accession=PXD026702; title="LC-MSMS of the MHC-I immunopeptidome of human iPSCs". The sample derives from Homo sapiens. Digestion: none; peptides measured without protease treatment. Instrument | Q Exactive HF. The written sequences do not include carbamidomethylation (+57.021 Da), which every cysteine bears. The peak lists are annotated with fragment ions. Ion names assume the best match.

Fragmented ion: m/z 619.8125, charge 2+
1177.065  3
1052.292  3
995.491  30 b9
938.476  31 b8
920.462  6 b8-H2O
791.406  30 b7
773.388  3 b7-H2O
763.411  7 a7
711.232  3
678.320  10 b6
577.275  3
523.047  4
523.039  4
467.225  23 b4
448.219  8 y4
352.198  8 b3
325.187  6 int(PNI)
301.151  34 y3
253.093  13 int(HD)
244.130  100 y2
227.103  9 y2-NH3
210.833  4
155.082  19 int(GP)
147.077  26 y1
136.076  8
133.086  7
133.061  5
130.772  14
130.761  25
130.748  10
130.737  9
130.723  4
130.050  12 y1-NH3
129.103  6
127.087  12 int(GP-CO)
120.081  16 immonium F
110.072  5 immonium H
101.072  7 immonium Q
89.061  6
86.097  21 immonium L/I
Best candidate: TLHDPNIFGPQ
Confidence in the match: high, 99%
Lower-ranked matches: none close
Calculated monoisotopic mass: 1237.6091 Da
Error: +1.1 ppm
Matched intensity: 79%
Backbone bonds with an ion: 7 of 10
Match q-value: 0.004
Residues the ladder does not order: T1-H3, P5-N6